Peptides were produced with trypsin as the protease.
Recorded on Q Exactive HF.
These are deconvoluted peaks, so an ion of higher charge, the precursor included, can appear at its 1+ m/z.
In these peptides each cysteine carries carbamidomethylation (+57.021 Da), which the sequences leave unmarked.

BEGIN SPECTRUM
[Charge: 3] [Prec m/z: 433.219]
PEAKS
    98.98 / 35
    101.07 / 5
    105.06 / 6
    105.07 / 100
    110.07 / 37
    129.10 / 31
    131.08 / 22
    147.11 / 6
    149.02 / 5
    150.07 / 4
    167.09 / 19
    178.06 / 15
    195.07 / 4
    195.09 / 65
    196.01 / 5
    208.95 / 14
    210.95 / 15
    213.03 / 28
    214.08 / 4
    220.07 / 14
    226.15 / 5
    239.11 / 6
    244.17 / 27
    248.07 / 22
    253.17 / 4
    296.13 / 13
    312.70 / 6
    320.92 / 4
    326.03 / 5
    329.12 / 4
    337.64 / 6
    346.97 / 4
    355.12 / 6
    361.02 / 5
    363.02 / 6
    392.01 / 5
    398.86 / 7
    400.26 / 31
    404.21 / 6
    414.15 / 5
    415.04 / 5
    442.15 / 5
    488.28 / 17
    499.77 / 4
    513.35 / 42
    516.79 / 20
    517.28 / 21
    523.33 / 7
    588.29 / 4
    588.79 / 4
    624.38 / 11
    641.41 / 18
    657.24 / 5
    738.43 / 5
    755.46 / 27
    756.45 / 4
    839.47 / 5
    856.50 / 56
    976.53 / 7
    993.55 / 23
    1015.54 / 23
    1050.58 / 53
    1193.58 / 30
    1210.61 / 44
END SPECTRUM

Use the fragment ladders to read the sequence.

Precursor m/z 433.219 at 3+ works out to 1296.635 Da neutral mass.

y series, read from the C-terminus, starting from water plus a proton (19.018):
y1 147.11: +128.09 = K
y2 244.17: +97.06 = P
y3 400.26: +156.09 = R
y4 513.35: +113.09 = L/I
y5 641.41: +128.06 = Q
y6 755.46: +114.05 = N
y7 856.50: +101.04 = T
y8 993.55: +137.05 = H
y9 1050.58: +57.03 = G
y10 1210.61: +160.03 = C(+57.02)
What is left from the last y ion to MH+: 87.03 = S

Take a proton (1.007) as the start and read the b series from the N-terminus:
b2 248.07: +247.06 = a gap that may be C(+57.02) + S (this step gives no order)
b4 442.15: +194.08 = a gap that may be G + H (this step gives no order)
b6 657.24: +215.09 = a gap that may be N + T, or Q + S (this step gives no order)

With a calculated mass of 1296.636 Da, SCGHTNQLRPK is the matched peptide. The ladders do not distinguish L from I.

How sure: firm, 99%
Peak identities:
mz,ion
101.07,imm(Q)
110.07,imm(H)
129.10,y1-18
147.11,y1
167.09,int(GH-28)
195.09,int(GH)
220.07,a2
226.15,y2-18
239.11,int(HT)
244.17,y2
248.07,b2
296.13,int(GHT)
312.70,y5-17(2+)
329.12,b6(2+)
355.12,int(CGH)
400.26,y3
414.15,a4
442.15,b4
488.28,y8-18(2+)
513.35,y4
516.79,y9-18(2+)
517.28,y9-17(2+)
624.38,y5-17
641.41,y5
657.24,b6
738.43,y6-17
755.46,y6
839.47,y7-17
856.50,y7
976.53,y8-17
993.55,y8
1050.58,y9
1193.58,y10-17
1210.61,y10